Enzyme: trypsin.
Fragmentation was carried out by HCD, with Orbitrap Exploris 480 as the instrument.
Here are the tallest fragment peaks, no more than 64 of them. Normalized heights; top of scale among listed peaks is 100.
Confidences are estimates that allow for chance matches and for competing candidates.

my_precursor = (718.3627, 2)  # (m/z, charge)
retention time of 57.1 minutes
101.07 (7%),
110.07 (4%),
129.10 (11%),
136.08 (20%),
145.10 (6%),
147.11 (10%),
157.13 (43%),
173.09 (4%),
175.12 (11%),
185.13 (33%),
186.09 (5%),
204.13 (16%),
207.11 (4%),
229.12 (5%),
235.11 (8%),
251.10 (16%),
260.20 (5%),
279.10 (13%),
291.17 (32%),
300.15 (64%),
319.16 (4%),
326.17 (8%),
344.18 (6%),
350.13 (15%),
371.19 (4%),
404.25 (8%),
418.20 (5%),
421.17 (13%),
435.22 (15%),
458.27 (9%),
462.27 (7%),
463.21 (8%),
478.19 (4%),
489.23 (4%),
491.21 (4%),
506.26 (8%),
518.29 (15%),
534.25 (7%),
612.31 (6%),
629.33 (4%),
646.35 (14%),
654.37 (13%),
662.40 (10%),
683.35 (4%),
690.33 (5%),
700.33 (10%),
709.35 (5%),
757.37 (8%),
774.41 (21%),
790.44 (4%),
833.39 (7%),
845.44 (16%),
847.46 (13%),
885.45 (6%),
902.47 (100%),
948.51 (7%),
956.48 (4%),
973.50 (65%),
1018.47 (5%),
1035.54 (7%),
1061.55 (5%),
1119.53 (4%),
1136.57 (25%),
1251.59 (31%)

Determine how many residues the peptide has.
Residue count: 14.

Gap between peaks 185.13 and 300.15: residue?
Here the gap is 115.02, a match for aspartate (D) with its residue mass of 115.03.

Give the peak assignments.
101.07 [imm(Q)], 129.10 [y1-H2O], 136.08 [imm(Y)], 147.11 [y1], 157.13 [a2], 185.13 [b2], 204.13 [y2], 207.11 [internal-YA-CO], 229.12 [internal-LD], 235.11 [internal-YA], 251.10 [internal-DY-CO], 279.10 [internal-DY], 291.17 [y3], 300.15 [b3], 350.13 [internal-DYA], 404.25 [y4], 506.26 [a5], 518.29 [y5], 534.25 [b5], 629.33 [y6-NH3], 646.35 [y6], 709.35 [prec-H2O++], 774.41 [y7], 845.44 [y8], 885.45 [y9-NH3], 902.47 [y9], 956.48 [y10-NH3], 973.50 [y10], 1136.57 [y11], 1251.59 [y12]

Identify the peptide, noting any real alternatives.
ALDYAGAQQNISGK
Confidence: 0.99
Likely also present: TADNRFQGQTSTGQSISLSR (3+, m/z 718.69): 173.09 [b2], 175.12 [y1], 462.27 [y4], 790.44 [y7], 833.39 [b7], 847.46 [y8], 948.51 [y9], 1035.54 [y10]